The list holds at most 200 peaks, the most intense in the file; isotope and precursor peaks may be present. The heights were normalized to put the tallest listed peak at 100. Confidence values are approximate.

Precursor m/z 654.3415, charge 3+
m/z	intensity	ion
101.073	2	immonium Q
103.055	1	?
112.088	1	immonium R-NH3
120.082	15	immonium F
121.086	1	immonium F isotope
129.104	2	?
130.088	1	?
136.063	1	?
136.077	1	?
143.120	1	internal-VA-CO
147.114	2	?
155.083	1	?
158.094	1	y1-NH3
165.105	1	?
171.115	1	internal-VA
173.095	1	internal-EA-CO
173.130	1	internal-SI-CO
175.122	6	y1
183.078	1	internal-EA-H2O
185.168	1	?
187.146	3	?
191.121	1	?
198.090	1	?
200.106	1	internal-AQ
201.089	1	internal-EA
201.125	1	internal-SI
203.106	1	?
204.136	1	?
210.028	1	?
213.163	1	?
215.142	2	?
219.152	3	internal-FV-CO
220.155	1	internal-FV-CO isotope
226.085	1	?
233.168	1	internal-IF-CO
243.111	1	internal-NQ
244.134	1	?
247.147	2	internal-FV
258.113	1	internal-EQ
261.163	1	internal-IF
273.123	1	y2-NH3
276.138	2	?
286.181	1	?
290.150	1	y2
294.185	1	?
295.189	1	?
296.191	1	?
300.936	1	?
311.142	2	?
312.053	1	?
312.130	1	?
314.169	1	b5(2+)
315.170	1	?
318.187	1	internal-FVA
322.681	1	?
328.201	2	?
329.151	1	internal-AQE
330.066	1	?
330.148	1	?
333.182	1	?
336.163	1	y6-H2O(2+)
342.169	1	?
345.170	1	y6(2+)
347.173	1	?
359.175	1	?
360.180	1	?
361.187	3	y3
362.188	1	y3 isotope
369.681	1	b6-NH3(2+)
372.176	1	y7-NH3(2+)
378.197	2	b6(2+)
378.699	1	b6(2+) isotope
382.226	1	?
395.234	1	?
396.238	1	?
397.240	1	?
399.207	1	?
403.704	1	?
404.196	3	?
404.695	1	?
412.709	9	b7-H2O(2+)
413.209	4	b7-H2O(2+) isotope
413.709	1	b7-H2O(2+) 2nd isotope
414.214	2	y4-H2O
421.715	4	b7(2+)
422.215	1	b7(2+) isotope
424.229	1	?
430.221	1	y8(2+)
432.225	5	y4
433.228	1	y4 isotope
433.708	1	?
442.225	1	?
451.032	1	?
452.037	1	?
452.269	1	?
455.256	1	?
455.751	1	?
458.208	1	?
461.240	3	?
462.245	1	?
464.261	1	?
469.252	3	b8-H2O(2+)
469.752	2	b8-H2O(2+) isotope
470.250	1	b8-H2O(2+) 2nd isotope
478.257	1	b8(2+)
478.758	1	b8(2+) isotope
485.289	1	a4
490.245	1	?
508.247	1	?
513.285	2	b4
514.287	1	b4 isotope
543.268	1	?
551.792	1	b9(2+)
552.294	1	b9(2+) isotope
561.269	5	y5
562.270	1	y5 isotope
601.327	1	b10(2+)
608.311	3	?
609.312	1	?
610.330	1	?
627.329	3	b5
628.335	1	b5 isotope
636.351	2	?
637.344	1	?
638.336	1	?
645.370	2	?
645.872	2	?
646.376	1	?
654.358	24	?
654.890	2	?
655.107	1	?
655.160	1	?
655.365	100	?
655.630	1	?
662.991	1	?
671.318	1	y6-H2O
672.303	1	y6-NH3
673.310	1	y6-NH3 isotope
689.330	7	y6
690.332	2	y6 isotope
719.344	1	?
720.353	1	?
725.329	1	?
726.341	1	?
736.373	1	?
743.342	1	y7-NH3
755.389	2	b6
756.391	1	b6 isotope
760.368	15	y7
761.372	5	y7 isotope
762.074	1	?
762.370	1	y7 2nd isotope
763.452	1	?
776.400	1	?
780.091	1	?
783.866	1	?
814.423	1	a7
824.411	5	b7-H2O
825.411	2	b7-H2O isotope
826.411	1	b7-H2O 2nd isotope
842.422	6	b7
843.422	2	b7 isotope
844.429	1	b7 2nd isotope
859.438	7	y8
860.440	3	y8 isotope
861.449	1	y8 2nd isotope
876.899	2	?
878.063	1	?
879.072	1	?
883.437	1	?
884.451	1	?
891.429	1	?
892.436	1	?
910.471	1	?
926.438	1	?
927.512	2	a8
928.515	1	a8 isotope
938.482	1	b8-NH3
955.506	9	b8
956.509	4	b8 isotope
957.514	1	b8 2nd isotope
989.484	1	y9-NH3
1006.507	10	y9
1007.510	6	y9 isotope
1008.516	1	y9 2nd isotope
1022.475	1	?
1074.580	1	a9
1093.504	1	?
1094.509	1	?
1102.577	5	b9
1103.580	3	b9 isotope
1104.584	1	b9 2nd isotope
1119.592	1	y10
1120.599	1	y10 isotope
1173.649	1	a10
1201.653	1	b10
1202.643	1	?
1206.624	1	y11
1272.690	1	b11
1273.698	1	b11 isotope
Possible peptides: {"REQVNQSIFVAQEAADR": "99%"}
Modified residues: none | Elemental formula: C82H133N27O29 | Theoretical neutral mass: 1959.9763 Da | Precursor error: +13.5 ppm | Explained intensity: 50% | Bond coverage: 13 of 16 | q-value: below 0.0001 | Order not shown by the fragments: R1-V4

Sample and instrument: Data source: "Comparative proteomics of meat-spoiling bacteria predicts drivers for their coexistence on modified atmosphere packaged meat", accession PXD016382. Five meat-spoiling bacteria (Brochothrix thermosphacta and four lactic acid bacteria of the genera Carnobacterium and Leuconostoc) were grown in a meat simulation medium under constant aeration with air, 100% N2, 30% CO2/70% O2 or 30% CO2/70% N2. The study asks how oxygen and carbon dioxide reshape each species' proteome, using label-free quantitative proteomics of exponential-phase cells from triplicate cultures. The sample: material: bacterial cells; medium: meat simulation medium; time: exponential growth phase. Protein digestion was performed with trypsin. The mass spectrometer used was Q Exactive HF-X, with HCD as the fragmentation method.